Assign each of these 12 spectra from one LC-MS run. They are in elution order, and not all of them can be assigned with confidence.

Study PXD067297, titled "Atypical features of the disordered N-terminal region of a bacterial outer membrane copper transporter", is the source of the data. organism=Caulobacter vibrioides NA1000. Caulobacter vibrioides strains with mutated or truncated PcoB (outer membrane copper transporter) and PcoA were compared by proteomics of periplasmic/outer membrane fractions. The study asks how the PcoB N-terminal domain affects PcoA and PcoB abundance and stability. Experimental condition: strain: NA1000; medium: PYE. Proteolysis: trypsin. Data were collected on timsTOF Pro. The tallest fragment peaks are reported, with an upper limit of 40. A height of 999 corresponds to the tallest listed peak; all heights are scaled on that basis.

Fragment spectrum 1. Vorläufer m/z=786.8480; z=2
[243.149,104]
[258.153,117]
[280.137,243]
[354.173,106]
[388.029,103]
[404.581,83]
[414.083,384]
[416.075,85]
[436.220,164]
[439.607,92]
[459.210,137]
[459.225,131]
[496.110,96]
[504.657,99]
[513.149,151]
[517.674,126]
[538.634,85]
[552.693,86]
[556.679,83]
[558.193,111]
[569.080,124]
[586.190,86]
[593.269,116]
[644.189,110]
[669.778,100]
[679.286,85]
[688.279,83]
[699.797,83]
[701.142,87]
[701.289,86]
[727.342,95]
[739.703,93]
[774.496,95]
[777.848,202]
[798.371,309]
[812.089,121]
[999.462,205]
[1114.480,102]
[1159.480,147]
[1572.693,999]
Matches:
#1 GVTNSDGGSATW[+3.9949]SSSR, tentative
Fragment assignments: y4 = 436.220, y6 +TW[+3.9949] = 727.342, y7 +A = 798.371, y10 +GGS = 999.462, y11 +D = 1114.480, b5 = 459.225, b8 +DGG = 688.279, y14-H2O++ = 699.797, b4-H2O = 354.173, precursor-H2O++ = 777.848, precursor = 1572.693

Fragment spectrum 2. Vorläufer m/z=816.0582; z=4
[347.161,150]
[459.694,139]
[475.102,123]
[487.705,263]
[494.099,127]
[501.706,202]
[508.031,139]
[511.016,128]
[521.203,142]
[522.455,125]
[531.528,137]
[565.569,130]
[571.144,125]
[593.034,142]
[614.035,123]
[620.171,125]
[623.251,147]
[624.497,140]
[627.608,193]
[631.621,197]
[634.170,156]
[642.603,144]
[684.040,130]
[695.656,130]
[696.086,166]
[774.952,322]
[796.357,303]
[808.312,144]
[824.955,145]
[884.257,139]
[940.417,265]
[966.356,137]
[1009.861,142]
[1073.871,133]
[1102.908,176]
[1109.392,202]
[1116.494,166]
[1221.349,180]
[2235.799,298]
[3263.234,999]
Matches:
#1 GGSGGSHGGGSGFGGESGGSYGGGEEASGSGGGYGGGSGK with a calcium ion in place of two protons (+37.947 Da) (unlocalised), tentative
Fragment assignments: y10 = 796.357, y12 +GS = 940.417, b13++ = 501.706, b14-H2O++ = 521.203

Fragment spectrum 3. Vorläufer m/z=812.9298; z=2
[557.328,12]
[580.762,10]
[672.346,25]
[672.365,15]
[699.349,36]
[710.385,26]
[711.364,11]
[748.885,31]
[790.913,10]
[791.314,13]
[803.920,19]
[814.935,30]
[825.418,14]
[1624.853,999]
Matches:
#1 KVETVDKN[+0.9840]GTTLYR, good
Bond coverage: 6 of 13
From protein: Cell division protein FtsN (ftsN, B8GX61)
Species: Caulobacter vibrioides
Fragment assignments: y6 = 710.385, y7 +N[+0.9840] = 825.418, y12++ = 699.349, y13++ +V = 748.885, b5 = 557.328, b6 +D = 672.365, precursor-H2O++ = 803.920, precursor = 1624.853

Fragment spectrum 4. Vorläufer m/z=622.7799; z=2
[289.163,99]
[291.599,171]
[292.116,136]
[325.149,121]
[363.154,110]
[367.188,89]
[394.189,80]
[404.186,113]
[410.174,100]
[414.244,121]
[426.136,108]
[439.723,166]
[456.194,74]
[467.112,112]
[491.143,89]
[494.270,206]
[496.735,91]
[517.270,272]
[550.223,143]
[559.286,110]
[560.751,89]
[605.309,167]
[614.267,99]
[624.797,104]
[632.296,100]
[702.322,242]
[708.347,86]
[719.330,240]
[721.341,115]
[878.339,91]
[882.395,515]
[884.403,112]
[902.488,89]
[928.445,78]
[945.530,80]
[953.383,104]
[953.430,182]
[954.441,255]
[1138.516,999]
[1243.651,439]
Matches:
#1 AGYAYSDIN[+0.9840]NR, good
#2 AGYAYSDINN[+0.9840]R, speculative
The doubt is over which residue is modified.
Bond coverage: 7 of 10
From protein: Xaa-pro dipeptidyl-peptidase (CCNA_02237, A0A0H3CBJ5)
Species: Caulobacter vibrioides
Fragment assignments, taking the likeliest candidate: y2 +NR = 289.163, y3 +N[+0.9840] = 404.186, y4 +I = 517.270, y5 +D = 632.296, y6 +S = 719.330, y7 +Y = 882.395, y8 +A = 953.430, precursor-NH3++ = 614.267

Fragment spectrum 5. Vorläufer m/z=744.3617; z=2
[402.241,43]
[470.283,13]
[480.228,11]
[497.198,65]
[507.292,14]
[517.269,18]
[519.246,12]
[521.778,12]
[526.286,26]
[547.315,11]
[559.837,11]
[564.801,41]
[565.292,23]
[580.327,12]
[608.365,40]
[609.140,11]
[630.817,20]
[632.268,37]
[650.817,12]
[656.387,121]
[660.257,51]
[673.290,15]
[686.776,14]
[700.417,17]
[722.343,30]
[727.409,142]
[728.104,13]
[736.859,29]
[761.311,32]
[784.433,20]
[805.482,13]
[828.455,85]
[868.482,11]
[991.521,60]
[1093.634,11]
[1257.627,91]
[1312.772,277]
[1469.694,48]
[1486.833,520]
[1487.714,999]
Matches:
#1 TEEHYTPLN[+0.9840]NIR, good
Bond coverage: 7 of 11
From protein: 2-oxoglutarate dehydrogenase E1 component (sucA, A0A0H3C4B5)
Species: Caulobacter vibrioides
Fragment assignments: y3 +NIR = 402.241, y4 +N[+0.9840] = 517.269, y6 +PL = 727.409, y7 +T = 828.455, y8 +Y = 991.521, y9++ +H = 564.801, y10 +E = 1257.627, b4 = 497.198, b5 +Y = 660.257, b6 +T = 761.311, a5 = 632.268, precursor = 1487.714

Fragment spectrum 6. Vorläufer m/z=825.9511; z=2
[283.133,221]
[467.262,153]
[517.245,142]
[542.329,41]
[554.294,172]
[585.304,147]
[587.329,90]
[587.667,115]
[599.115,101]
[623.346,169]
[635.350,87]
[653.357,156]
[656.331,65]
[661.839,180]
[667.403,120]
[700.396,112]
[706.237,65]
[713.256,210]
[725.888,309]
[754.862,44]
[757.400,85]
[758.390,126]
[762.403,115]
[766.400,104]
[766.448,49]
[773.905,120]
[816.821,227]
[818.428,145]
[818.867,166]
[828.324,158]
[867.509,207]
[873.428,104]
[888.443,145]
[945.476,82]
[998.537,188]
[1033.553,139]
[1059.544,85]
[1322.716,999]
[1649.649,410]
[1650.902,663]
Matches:
#1 TVQPQVIQTAPGQQR, firm
Bond coverage: 7 of 14
From protein: FecR family protein (CCNA_01188, A0A0H3C6Q0)
Species: Caulobacter vibrioides
Termini: one end was not made by the enzyme
Fragment assignments: y5 = 585.304, y7 +TA = 757.400, y9 +IQ = 998.537, y12 +PQV = 1322.716, y13++ +Q = 725.888, b5 = 554.294, b6 +V = 653.357, b7 +I = 766.448, b6-H2O = 635.350

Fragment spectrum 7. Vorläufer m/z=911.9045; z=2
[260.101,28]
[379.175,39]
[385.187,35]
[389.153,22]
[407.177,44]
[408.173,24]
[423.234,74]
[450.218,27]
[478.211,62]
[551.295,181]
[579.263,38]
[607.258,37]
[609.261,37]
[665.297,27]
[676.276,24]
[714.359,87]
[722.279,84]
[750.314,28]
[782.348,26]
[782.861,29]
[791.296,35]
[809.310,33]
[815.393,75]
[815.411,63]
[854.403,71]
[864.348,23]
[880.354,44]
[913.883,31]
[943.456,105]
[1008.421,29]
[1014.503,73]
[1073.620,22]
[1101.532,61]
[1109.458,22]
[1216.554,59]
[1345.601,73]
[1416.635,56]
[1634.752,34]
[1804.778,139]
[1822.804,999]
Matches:
#1 MGAFAEDSAQTYQFTR, firm
Bond coverage: 12 of 15
From protein: Acetyl-CoA acetyltransferase (CCNA_00938, A0A0H3C4Z7)
Species: Caulobacter vibrioides
Termini: one end was not made by the enzyme
Fragment assignments: y3 +FTR = 423.234, y4 +Q = 551.295, y5 +Y = 714.359, y6 +T = 815.411, y7 +Q = 943.456, y8 +A = 1014.503, y9 +S = 1101.532, y10 +D = 1216.554, y11 +E = 1345.601, y12 +A = 1416.635, y13++ +F = 782.348, y14 +A = 1634.752, b3 +MGA = 260.101, b4 +F = 407.177, b5 +A = 478.211, b6 +E = 607.258, b7 +D = 722.279, b8 +S = 809.310, b9 +A = 880.354, b10 +Q = 1008.421, b11 +T = 1109.458, b8-H2O = 791.296, a5 = 450.218, a6 = 579.263, precursor = 1822.804

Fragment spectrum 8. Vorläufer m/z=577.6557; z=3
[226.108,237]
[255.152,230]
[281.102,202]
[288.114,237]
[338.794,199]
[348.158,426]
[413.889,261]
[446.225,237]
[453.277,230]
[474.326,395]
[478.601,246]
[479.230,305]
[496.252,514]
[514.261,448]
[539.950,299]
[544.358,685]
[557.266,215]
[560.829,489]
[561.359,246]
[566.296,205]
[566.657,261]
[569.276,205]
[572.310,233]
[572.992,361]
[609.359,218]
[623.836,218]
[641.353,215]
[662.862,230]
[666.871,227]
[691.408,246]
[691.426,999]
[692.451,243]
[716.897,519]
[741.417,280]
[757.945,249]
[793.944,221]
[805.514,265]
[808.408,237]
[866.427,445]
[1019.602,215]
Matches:
#1 QAVTNPTNTLFAIK[+57.0215]R, fair
Fragment assignments: y4 = 544.358, y5 +F = 691.426, y7++ +TL = 453.277, y8 +N = 1019.602, y9++ +T = 560.829, y10++ +P = 609.359, y12++ +TN = 716.897, b5 = 514.261, b5-H2O = 496.252, b8-H2O = 808.408

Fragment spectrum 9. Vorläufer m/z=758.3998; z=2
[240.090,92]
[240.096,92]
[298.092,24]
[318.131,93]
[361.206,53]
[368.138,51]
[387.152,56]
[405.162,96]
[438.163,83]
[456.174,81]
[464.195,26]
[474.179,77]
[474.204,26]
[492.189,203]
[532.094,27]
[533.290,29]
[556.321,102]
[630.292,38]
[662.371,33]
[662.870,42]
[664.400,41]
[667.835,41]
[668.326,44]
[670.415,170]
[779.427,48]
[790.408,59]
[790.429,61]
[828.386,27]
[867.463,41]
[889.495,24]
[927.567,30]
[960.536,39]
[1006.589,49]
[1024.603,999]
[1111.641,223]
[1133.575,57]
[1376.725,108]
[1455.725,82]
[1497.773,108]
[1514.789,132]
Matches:
#1 SSTESPGLSPVLDVK, good
Bond coverage: 5 of 14
From protein: Ribosomal silencing factor RsfS (rsfS, A0A0H3CCI2)
Species: Caulobacter vibrioides
Termini: one end was not made by the enzyme
Fragment assignments: y3 +DVK = 361.206, y6 +PVL = 670.415, y9 +GLS = 927.567, y10 +P = 1024.603, y11 +S = 1111.641, y11++ = 556.321, b4 = 405.162, b5 +S = 492.189, y10-H2O = 1006.589, y13-H2O++ = 662.371, b4-H2O = 387.152, b5-H2O = 474.179, b9-H2O = 828.386, a5 = 464.195, int. STE = 318.131, y13-H2O++ isotope = 662.870

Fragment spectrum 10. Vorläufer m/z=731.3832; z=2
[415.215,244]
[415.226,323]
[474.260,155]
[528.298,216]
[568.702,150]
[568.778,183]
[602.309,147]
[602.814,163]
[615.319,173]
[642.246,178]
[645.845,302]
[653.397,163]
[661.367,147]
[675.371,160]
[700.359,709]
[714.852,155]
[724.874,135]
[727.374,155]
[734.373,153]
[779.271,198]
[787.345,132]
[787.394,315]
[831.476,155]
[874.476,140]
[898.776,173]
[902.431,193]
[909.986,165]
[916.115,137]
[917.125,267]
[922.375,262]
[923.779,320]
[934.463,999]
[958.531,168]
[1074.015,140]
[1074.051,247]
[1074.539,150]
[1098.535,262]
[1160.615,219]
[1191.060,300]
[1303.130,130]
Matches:
#1 TAEILFSPEALDR, firm
Bond coverage: 6 of 12
From protein: YceI/cytochrome b561 periplasmic protein (CCNA_03502, A0A0H3CF39)
Species: Caulobacter vibrioides
Termini: one end was not made by the enzyme
Fragment assignments: y4 = 474.260, y6 +PE = 700.359, y7 +S = 787.394, y8 +F = 934.463, y10 +IL = 1160.615, b4 = 415.215, b5 +L = 528.298, b6 +F = 675.371

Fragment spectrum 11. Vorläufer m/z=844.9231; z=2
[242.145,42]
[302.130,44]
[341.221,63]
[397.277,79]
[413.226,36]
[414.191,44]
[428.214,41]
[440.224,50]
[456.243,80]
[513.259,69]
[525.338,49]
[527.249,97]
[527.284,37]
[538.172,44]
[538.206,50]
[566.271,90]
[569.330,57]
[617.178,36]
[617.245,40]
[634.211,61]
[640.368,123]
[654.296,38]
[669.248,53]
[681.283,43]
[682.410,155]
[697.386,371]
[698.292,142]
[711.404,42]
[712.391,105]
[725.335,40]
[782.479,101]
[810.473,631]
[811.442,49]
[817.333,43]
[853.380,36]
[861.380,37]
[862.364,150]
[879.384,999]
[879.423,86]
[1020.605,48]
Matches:
#1 VALLQDGIPLNDSGNY, good
Bond coverage: 6 of 15
From protein: TonB-dependent receptor (CCNA_00210, A0A0H3C4Q2)
Species: Caulobacter vibrioides
Termini: one end was not made by the enzyme
Fragment assignments: y6 = 669.248, y8 +PL = 879.384, b4 = 397.277, b5 +Q = 525.338, b6 +D = 640.368, b7 +G = 697.386, b8 +I = 810.473, b10 +PL = 1020.605, y5-NH3 = 538.172, y8-H2O = 861.380, y8-NH3 = 862.364, a8 = 782.479, int. PLNDS = 527.249

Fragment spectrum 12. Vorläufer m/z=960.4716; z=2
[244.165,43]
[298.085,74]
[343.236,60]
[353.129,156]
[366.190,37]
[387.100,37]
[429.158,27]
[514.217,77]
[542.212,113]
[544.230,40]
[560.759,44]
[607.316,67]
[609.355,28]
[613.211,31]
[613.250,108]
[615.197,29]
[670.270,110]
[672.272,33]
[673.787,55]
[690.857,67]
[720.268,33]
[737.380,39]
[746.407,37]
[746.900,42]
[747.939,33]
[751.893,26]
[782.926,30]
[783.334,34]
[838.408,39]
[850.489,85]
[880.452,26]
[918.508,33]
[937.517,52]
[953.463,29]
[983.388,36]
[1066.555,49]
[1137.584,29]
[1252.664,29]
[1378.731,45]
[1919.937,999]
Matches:
#1 C[+39.9949]GPMLAGLAESLEHGAVPK, fair
Fragment assignments: y2 +PK = 244.165, y3 +V = 343.236, y7 = 737.380, y8 +L = 850.489, y9 +S = 937.517, y10 +E = 1066.555, y11 +A = 1137.584, y14 +AGL = 1378.731, y15++ +L = 746.407, b3 +C[+39.9949]GP = 298.085, b5 +ML = 542.212, b6 +A = 613.250, b7 +G = 670.270, y18-NH3++ = 880.452, a5 = 514.217, precursor = 1919.937